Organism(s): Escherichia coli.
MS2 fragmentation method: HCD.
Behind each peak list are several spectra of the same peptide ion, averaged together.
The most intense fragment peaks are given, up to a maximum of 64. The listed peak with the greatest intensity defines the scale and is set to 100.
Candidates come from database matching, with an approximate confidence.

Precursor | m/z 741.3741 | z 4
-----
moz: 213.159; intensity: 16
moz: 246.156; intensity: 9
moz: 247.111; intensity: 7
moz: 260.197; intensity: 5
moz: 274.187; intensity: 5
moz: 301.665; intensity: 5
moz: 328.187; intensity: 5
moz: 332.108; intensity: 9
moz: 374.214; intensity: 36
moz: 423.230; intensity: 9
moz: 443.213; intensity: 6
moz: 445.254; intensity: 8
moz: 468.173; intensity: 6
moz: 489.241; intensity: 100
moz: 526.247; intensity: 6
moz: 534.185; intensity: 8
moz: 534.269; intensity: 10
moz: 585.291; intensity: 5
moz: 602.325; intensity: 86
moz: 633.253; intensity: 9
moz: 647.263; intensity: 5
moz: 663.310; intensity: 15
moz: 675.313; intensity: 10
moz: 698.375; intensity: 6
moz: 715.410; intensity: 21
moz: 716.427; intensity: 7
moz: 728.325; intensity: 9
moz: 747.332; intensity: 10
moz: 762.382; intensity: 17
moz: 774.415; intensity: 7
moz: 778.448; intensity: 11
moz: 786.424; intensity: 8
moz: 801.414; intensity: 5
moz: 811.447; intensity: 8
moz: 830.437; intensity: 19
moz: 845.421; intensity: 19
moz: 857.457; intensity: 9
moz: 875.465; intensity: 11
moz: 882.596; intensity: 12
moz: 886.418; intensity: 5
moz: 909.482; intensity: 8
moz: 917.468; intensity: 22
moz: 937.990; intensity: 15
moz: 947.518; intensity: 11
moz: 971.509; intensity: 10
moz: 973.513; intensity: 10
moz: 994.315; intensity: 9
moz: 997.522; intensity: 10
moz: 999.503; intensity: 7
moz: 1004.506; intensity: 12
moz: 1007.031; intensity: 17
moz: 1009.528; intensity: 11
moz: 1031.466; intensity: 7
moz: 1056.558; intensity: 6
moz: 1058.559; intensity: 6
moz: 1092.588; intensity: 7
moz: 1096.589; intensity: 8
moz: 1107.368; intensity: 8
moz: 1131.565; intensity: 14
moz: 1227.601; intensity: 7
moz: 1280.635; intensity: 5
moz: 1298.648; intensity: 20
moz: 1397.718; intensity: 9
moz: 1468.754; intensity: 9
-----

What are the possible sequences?
VLDDTMAVADILTSM[Carbamidomethyl]VVDVSDLLDQAR
Estimated probability: 85%
Could also be: VLDDTMAVAD[Carbamidomethyl]ILTSMVVDVSDLLDQAR (prob. 15%)

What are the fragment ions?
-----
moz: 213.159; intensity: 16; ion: b2
moz: 246.156; intensity: 9; ion: y2
moz: 247.111; intensity: 7; ion: ?
moz: 260.197; intensity: 5; ion: ?
moz: 274.187; intensity: 5; ion: ?
moz: 301.665; intensity: 5; ion: y5^2+
moz: 328.187; intensity: 5; ion: b3
moz: 332.108; intensity: 9; ion: internal-DDT
moz: 374.214; intensity: 36; ion: y3
moz: 423.230; intensity: 9; ion: ?
moz: 443.213; intensity: 6; ion: b4
moz: 445.254; intensity: 8; ion: ?
moz: 468.173; intensity: 6; ion: ?
moz: 489.241; intensity: 100; ion: y4
moz: 526.247; intensity: 6; ion: b5-H2O
moz: 534.185; intensity: 8; ion: ?
moz: 534.269; intensity: 10; ion: ?
moz: 585.291; intensity: 5; ion: ?
moz: 602.325; intensity: 86; ion: y5
moz: 633.253; intensity: 9; ion: ?
moz: 647.263; intensity: 5; ion: ?
moz: 663.310; intensity: 15; ion: ?
moz: 675.313; intensity: 10; ion: ?
moz: 698.375; intensity: 6; ion: ?
moz: 715.410; intensity: 21; ion: y6
moz: 716.427; intensity: 7; ion: ?
moz: 728.325; intensity: 9; ion: b7-H2O
moz: 747.332; intensity: 10; ion: ?
moz: 762.382; intensity: 17; ion: ?
moz: 774.415; intensity: 7; ion: ?
moz: 778.448; intensity: 11; ion: ?
moz: 786.424; intensity: 8; ion: ?
moz: 801.414; intensity: 5; ion: ?
moz: 811.447; intensity: 8; ion: ?
moz: 830.437; intensity: 19; ion: y7
moz: 845.421; intensity: 19; ion: ?
moz: 857.457; intensity: 9; ion: ?
moz: 875.465; intensity: 11; ion: ?
moz: 882.596; intensity: 12; ion: ?
moz: 886.418; intensity: 5; ion: ?
moz: 909.482; intensity: 8; ion: ?
moz: 917.468; intensity: 22; ion: y8
moz: 937.990; intensity: 15; ion: ?
moz: 947.518; intensity: 11; ion: ?
moz: 971.509; intensity: 10; ion: ?
moz: 973.513; intensity: 10; ion: ?
moz: 994.315; intensity: 9; ion: ?
moz: 997.522; intensity: 10; ion: ?
moz: 999.503; intensity: 7; ion: y9-NH3
moz: 1004.506; intensity: 12; ion: ?
moz: 1007.031; intensity: 17; ion: ?
moz: 1009.528; intensity: 11; ion: ?
moz: 1031.466; intensity: 7; ion: b10
moz: 1056.558; intensity: 6; ion: ?
moz: 1058.559; intensity: 6; ion: ?
moz: 1092.588; intensity: 7; ion: ?
moz: 1096.589; intensity: 8; ion: ?
moz: 1107.368; intensity: 8; ion: ?
moz: 1131.565; intensity: 14; ion: y10
moz: 1227.601; intensity: 7; ion: ?
moz: 1280.635; intensity: 5; ion: ?
moz: 1298.648; intensity: 20; ion: ?
moz: 1397.718; intensity: 9; ion: ?
moz: 1468.754; intensity: 9; ion: ?
-----

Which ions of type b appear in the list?
b2, b3, b4 and b10.

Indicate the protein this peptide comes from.
Adenylosuccinate synthetase (purA, P0A7D4), residues 187 to 213.